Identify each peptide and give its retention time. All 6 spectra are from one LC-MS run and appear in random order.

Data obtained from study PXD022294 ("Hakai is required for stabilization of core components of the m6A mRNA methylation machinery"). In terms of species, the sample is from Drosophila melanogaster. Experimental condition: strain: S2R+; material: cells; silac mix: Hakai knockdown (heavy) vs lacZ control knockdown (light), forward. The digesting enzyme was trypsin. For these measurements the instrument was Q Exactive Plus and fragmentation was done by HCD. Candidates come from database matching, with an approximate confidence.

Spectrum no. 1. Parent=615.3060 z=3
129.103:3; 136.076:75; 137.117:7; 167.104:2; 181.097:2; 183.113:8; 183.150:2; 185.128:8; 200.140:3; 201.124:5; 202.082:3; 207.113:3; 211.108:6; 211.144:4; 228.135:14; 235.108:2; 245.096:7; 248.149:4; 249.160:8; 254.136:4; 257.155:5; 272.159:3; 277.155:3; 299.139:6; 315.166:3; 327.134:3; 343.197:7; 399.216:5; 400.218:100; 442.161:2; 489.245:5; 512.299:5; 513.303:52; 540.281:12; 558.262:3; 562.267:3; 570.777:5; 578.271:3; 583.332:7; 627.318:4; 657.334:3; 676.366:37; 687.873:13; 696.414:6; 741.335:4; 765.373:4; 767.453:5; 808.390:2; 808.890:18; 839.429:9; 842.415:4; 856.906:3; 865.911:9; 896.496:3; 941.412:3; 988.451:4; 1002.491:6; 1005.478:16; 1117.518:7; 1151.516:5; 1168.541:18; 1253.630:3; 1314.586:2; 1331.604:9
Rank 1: LNSFEK(+8.01)DYYYIGASR(+10.01) 99%
Fragment matches:
m/z 136.076: imm. Y
m/z 185.128: y1
m/z 200.140: a2
m/z 202.082: int(NS)
m/z 207.113: int(SF-CO)
m/z 211.108: b2-NH3
m/z 228.135: b2
m/z 235.108: int(SF)
m/z 248.149: y5-H2O^2
m/z 249.160: int(YI-CO)
m/z 257.155: y5^2
m/z 272.159: y2
m/z 277.155: int(YI)
m/z 299.139: int(YY-CO)
m/z 315.166: b3
m/z 327.134: int(YY)
m/z 343.197: y3
m/z 400.218: y4
m/z 442.161: int(DYY)
m/z 513.303: y5
m/z 578.271: int(K(+8.01)DYY)
m/z 627.318: y10^2
m/z 676.366: y6
m/z 765.373: y12^2
m/z 808.890: y13^2
m/z 839.429: y7
m/z 842.415: b7
m/z 856.906: y14-H2O^2
m/z 865.911: y14^2
m/z 988.451: b8-NH3
m/z 1002.491: y8
m/z 1005.478: b8
m/z 1117.518: y9
m/z 1151.516: b9-NH3
m/z 1168.541: b9
m/z 1253.630: y10
m/z 1314.586: b10-NH3
m/z 1331.604: b10
RT (min): 85.3

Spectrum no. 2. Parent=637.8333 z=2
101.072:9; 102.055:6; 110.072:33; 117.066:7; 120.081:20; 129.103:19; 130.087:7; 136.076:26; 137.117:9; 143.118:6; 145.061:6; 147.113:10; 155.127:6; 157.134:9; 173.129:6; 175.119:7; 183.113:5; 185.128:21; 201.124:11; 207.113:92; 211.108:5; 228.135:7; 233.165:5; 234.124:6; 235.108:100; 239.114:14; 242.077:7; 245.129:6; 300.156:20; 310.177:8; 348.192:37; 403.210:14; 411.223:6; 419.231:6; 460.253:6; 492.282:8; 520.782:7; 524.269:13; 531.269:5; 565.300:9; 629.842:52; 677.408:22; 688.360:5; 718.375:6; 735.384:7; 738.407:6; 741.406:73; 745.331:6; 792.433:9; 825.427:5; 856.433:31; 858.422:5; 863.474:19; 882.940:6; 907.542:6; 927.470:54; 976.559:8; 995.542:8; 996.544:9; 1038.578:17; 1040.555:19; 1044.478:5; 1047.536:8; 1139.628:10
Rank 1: SFIADPLQTM(+15.99)K(+8.01) 99%
Fragment matches:
m/z 101.072: imm. Q
m/z 120.081: imm. F
m/z 137.117: y1-H2O
m/z 155.127: y1
m/z 157.134: int(IA-CO)
m/z 185.128: int(IA)
m/z 207.113: a2
m/z 235.108: b2
m/z 300.156: int(IAD)
m/z 348.192: b3
m/z 403.210: y3
m/z 419.231: b4
m/z 520.782: y9^2
m/z 531.269: y4
m/z 677.408: y6-CH4SO
m/z 741.406: y6
m/z 792.433: y7-CH4SO
m/z 856.433: y7
m/z 863.474: y8-CH4SO
m/z 927.470: y8
m/z 976.559: y9-CH4SO
m/z 1040.555: y9
RT (min): 87.1

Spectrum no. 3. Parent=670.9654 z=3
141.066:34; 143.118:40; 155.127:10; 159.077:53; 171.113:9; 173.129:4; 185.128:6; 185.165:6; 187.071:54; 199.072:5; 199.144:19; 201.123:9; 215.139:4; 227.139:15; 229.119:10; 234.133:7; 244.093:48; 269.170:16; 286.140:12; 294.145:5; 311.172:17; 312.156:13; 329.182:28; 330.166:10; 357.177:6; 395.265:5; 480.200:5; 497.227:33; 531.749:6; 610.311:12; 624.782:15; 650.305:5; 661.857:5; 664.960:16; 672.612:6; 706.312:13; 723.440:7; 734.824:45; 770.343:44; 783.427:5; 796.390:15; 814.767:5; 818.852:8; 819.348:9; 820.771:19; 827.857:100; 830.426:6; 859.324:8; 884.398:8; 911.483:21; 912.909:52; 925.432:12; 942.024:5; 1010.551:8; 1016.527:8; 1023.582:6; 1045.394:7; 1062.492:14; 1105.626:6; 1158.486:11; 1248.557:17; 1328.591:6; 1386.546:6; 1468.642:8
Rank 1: GEGIDAGYGEHEWIC(+125.05)NK(+8.01) 99%
Fragment matches:
m/z 143.118: int(GI-CO)
m/z 155.127: y1
m/z 159.077: a2
m/z 171.113: int(GI)
m/z 187.071: b2
m/z 201.123: int(ID-CO)
m/z 229.119: int(ID)
m/z 244.093: b3
m/z 269.170: y2
m/z 286.140: int(GID)
m/z 329.182: a4
m/z 357.177: b4
m/z 480.200: y3-NH3
m/z 497.227: y3
m/z 531.749: y7^2
m/z 610.311: y4
m/z 624.782: y9^2
m/z 664.960: prec-H2O^3
m/z 706.312: y10^2
m/z 734.824: y11^2
m/z 770.343: y12^2
m/z 796.390: y5
m/z 818.852: y13-H2O^2
m/z 819.348: y13-NH3^2
m/z 827.857: y13^2
m/z 884.398: y14^2
m/z 912.909: y15^2
m/z 925.432: y6
m/z 1062.492: y7
m/z 1248.557: y9
m/z 1468.642: y11
RT (min): 91.0

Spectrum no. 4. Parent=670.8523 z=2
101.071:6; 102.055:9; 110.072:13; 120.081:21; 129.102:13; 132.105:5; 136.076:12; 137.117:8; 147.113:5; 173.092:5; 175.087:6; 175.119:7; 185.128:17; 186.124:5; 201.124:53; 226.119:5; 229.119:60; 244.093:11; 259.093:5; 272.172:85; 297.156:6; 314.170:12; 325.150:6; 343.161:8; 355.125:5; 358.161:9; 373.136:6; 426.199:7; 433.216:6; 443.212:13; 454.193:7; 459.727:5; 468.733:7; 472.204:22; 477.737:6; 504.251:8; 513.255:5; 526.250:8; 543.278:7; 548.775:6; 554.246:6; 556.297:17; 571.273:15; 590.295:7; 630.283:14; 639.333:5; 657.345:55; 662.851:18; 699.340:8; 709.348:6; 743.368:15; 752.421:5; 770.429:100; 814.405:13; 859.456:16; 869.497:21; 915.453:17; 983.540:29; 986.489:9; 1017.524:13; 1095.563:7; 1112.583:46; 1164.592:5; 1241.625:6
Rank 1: VEENVLTLEER(+10.01) 99%
Fragment matches:
m/z 102.055: imm. E
m/z 185.128: y1
m/z 201.124: a2
m/z 229.119: b2
m/z 244.093: int(EN)
m/z 259.093: int(EE)
m/z 314.170: y2
m/z 325.150: int(ENV-H2O)
m/z 343.161: int(ENV)
m/z 355.125: int(EEN-H2O)
m/z 358.161: b3
m/z 373.136: int(EEN)
m/z 443.212: y3
m/z 454.193: b4-H2O
m/z 472.204: b4
m/z 543.278: a5
m/z 554.246: b5-NH3
m/z 556.297: y4
m/z 571.273: b5
m/z 639.333: y5-H2O
m/z 657.345: y5
m/z 752.421: y6-H2O
m/z 770.429: y6
m/z 869.497: y7
m/z 983.540: y8
m/z 1095.563: y9-NH3
m/z 1112.583: y9
m/z 1241.625: y10
RT (min): 77.2

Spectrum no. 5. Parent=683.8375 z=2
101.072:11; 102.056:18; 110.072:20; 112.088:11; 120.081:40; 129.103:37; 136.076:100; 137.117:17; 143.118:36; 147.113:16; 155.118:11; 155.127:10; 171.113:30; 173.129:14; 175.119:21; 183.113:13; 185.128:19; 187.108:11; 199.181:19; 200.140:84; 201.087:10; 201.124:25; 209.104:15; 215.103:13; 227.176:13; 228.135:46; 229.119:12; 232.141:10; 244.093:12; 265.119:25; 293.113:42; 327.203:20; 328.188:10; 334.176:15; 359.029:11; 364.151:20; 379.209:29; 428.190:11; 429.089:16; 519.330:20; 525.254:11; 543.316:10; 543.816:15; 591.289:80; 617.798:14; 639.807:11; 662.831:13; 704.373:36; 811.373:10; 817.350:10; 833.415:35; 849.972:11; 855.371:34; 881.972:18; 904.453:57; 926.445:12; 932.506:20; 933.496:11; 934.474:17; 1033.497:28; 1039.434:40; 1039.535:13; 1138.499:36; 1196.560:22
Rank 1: AVYEAQ(+0.98)LPDGFR 99%
Fragment matches:
m/z 102.056: imm. E
m/z 112.088: imm. R-NH3
m/z 120.081: imm. F
m/z 136.076: imm. Y
m/z 143.118: a2
m/z 171.113: b2
m/z 175.119: y1
m/z 334.176: b3
m/z 364.151: int(YEA)
m/z 379.209: y3
m/z 591.289: y5
m/z 639.807: y11-NH3^2
m/z 704.373: y6
m/z 833.415: y7
m/z 904.453: y8
m/z 1033.497: y9
m/z 1196.560: y10
RT (min): 95.3

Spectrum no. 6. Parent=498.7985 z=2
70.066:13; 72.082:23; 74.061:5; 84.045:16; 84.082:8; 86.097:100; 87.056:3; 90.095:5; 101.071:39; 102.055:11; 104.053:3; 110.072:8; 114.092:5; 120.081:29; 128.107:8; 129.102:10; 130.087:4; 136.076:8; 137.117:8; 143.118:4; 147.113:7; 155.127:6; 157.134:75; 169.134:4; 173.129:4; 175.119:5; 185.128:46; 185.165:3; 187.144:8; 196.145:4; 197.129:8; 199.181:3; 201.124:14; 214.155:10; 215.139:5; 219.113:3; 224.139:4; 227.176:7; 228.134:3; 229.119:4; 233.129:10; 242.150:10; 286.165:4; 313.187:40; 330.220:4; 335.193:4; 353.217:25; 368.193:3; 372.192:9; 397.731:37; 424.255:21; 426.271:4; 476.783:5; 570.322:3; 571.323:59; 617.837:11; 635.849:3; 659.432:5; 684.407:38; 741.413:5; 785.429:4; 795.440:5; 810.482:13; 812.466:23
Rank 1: AIQIFAPAR(+10.01) 99%
Fragment matches:
m/z 70.066: imm. P
m/z 84.045: imm. Q-NH3
m/z 86.097: imm. L/I
m/z 101.071: imm. Q
m/z 120.081: imm. F
m/z 157.134: a2
m/z 185.128: b2
m/z 214.155: int(IQ-CO)
m/z 219.113: int(FA)
m/z 242.150: int(IQ)
m/z 286.165: y5^2
m/z 313.187: b3
m/z 353.217: y3
m/z 424.255: y4
m/z 426.271: b4
m/z 571.323: y5
m/z 684.407: y6
m/z 795.440: b8-NH3
m/z 812.466: b8
RT (min): 77.1